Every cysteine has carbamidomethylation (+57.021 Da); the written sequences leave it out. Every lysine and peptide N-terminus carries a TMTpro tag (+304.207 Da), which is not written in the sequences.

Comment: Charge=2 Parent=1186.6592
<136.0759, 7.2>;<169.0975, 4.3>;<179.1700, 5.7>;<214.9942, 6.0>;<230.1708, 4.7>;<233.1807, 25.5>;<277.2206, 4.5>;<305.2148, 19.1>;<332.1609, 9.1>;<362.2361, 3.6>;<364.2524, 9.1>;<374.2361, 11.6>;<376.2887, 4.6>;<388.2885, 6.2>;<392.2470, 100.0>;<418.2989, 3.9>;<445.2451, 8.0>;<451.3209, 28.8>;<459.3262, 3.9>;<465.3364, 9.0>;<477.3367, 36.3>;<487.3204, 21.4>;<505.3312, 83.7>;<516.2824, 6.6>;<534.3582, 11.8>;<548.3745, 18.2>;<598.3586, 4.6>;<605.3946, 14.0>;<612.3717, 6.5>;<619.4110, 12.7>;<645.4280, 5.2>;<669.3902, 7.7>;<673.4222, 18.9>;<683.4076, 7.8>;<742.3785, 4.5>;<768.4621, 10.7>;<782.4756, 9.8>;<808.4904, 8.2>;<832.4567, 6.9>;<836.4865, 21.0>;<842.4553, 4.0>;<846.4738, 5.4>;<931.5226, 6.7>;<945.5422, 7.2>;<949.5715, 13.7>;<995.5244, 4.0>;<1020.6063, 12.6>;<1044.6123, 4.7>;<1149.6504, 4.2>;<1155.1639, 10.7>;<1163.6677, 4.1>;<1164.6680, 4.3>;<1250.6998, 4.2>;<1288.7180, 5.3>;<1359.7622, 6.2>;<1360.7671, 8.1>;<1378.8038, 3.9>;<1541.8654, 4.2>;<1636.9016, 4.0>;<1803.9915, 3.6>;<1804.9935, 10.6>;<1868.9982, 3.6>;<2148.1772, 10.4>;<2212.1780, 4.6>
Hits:
* SIPAYLAE(+14.02)TLYYAM(+15.99)K, 55%
Measured neutral mass: 2371.304 Da
Fragment assignments:
392.2470: b1
505.3312: b2
477.3367: a2
451.3209: y1
487.3204: b2-H2O
836.4865: b5
305.2148: cleaved tag
673.4222: b4
605.3946: y3-CH4SO
949.5715: b6
1020.6063: b7
534.3582: y2-CH4SO
768.4621: y4-CH4SO
364.2524: a1
332.1609: int(PAY)
808.4904: a5
445.2451: int(IPAY)
669.3902: y3
136.0759: immonium Y
832.4567: y4
931.5226: y5-CH4SO
516.2824: int(PAYLA)
1288.7180: y8-CH4SO
645.4280: a4
1044.6123: y6-CH4SO
598.3586: y2
1164.6680: b8+i
169.0975: int(PA)
1163.6677: b8
995.5244: y5
1803.9915: y13-CH4SO

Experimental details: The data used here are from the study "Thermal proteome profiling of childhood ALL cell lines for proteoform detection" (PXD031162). This one is from Homo sapiens. Experimental condition: material: cells; health: childhood B cell precursor acute lymphoblastic leukemia; extract: soluble protein after heat treatment; fraction: 56. Digest: trypsin. How were the spectra acquired? On Q Exactive HF, using HCD.